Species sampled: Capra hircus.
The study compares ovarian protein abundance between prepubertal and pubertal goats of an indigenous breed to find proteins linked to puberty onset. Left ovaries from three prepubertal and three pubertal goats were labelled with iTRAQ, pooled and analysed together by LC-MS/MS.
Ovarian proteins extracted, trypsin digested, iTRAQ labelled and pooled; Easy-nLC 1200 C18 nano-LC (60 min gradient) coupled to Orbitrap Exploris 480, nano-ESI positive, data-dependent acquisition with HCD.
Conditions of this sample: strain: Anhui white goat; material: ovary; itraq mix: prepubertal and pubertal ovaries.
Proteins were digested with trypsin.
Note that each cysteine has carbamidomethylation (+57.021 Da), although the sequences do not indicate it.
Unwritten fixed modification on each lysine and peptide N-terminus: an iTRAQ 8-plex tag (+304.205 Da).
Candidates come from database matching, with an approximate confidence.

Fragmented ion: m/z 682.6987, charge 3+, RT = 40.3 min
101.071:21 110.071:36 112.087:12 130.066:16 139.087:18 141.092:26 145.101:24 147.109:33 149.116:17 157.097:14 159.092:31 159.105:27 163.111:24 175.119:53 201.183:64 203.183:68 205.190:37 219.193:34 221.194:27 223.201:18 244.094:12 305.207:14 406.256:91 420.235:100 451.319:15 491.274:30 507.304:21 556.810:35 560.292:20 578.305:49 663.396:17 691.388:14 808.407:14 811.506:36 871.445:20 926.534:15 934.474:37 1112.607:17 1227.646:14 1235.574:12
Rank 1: DASLQDWDFGKR (99%)
Modifications: only the fixed ones; Molecular formula: C77[13C]14H140N24[15N]2O27; Calculated mass: 2045.0792 Da; Mass error: -2.4 ppm; Share of listed intensity explained: 51%; Stretches of unproven order: F9-K11
Fragment ions:
* 175.119 = y1+
* 811.506 = y4+
* 406.256 = y4++
* 926.534 = y5+
* 1112.607 = y6+
* 556.810 = y6++
* 1227.646 = y7+
* 420.235 = b1+
* 491.274 = b2+
* 578.305 = b3+
* 691.388 = b4+
* 934.474 = b6+
* 1235.574 = b8+
* 560.292 = b3-H2O+
* 663.396 = a4+
* 101.071 = Q immonium
* 112.087 = R-NH3 immonium
* 159.092 = W immonium